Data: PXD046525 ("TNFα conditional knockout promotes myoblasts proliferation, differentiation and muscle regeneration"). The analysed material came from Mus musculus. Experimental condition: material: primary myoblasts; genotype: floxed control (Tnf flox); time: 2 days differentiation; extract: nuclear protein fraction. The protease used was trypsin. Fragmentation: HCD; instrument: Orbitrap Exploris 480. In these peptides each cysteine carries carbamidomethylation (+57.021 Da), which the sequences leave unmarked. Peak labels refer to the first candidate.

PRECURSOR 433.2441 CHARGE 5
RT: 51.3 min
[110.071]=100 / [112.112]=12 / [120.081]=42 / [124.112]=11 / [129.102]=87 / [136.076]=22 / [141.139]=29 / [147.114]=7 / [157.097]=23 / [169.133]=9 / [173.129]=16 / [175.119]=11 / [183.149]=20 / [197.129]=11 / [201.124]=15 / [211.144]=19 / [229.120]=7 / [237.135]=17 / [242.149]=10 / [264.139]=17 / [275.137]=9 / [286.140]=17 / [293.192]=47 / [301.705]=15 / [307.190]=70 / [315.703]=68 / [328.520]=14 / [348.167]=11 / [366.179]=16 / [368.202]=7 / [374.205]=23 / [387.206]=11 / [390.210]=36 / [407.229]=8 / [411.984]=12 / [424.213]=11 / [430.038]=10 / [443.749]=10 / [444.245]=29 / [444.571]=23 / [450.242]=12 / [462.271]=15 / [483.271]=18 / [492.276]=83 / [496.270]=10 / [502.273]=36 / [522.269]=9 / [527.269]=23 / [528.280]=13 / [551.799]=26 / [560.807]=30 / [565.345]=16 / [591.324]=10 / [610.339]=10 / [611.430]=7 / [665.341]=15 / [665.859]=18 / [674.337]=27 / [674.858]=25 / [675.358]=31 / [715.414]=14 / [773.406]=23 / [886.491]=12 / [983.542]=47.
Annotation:
| m/z | ion |
|---|---|
| 110.071 | immonium H |
| 120.081 | immonium F |
| 129.102 | int. GV-CO |
| 136.076 | immonium Y |
| 157.097 | int. GV |
| 169.133 | int. T[Dehydrated]L-CO |
| 175.119 | y1+ |
| 183.149 | int. PL-CO |
| 197.129 | int. T[Dehydrated]L |
| 201.124 | int. VE-CO |
| 211.144 | int. PL |
| 229.120 | int. VE |
| 237.135 | int. VH |
| 264.139 | y4++ |
| 275.137 | b2-NH3+ |
| 286.140 | int. GVE |
| 328.520 | y8+++ |
| 348.167 | int. EVH-H2O |
| 366.179 | int. EVH |
| 374.205 | y9+++ |
| 387.206 | y6++ |
| 390.210 | y3+ |
| 407.229 | y10+++ |
| 443.749 | y7++ |
| 450.242 | y11+++ |
| 462.271 | b4+ |
| 492.276 | y8++ |
| 502.273 | y13+++ |
| 527.269 | y4+ |
| 528.280 | b5-NH3+ |
| 551.799 | y9-H2O++ |
| 560.807 | y9++ |
| 591.324 | y16+++ |
| 610.339 | y10++ |
| 665.859 | y11-H2O++ |
| 674.337 | y5+ |
| 674.858 | y11++ |
| 675.358 | y11++ iso1 |
| 715.414 | b7+ |
| 773.406 | y6+ |
| 886.491 | y7+ |
| 983.542 | y8+ |
Candidates, best first: {"KYVAT[Dehydrated]LGVEVHPLVFHTNR": 0.85}
Modifications: dehydration on T5 | Precursor mass error: +2.1 ppm | Share of listed intensity explained: 69% | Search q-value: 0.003 | From protein: GTP-binding nuclear protein Ran (Ran, P62827) | Position in protein: 38-56 | Organism: Mus musculus | Measured neutral mass: 2161.184 Da | Residues the ladder does not order: K1-V3, T5-L6, T17-N18